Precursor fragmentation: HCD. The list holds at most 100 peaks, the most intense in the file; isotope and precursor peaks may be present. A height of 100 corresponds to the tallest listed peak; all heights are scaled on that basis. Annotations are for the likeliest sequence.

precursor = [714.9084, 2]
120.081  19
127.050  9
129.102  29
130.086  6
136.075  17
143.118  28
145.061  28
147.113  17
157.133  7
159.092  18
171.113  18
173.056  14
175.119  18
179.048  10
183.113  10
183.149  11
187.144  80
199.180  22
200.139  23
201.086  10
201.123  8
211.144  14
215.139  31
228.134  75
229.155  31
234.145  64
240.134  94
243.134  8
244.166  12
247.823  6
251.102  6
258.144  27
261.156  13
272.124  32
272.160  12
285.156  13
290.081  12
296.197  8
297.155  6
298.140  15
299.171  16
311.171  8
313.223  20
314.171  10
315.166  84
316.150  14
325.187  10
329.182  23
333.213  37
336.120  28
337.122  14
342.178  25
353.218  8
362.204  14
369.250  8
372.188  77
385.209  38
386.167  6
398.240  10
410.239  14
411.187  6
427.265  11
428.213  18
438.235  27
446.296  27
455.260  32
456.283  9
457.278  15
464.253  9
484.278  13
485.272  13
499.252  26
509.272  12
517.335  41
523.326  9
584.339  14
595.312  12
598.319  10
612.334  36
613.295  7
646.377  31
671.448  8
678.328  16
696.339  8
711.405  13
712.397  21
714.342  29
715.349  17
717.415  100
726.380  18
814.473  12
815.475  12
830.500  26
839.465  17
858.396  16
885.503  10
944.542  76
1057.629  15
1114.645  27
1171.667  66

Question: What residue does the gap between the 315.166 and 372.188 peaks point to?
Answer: Delta = 57.022; match: glycine (G) (residue mass 57.021).

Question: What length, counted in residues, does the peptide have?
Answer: A total of 14 residues.

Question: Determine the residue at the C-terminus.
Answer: Residue: lysine (K).

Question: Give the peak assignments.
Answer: 147.11 (y1 +K), 234.15 (y2 +S), 333.21 (y3 +V), 446.30 (y4 +L), 517.34 (y5 +A), 646.38 (y6 +E), 717.42 (y7 +A), 830.50 (y8 +I), 944.54 (y9 +N), 1057.63 (y10 +I), 1114.65 (y11 +G), 1171.67 (y12 +G), 145.06 (b1 +(carb)-T), 258.14 (b2 +I), 315.17 (b3 +G), 372.19 (b4 +G), 485.27 (b5 +I), 712.40 (b7 +NI), 129.10 (y1-H2O), 130.09 (y1-NH3), 240.13 (b2-H2O), 297.16 (b3-H2O), 457.28 (a5), 143.12 (internal IG-CO), 171.11 (internal IG), 200.14 (internal IN-CO), 201.09 (internal AE), 228.13 (internal IN), 272.12 (internal AEA), 285.16 (internal GIN), 299.17 (internal NIA), 314.17 (internal IAE), 342.18 (internal GGIN), 385.21 (internal IAEA), 398.24 (internal GINI), 428.21 (internal NIAE)

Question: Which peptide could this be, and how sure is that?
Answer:
- (carb)-TIGGINIAEALVSK [confident]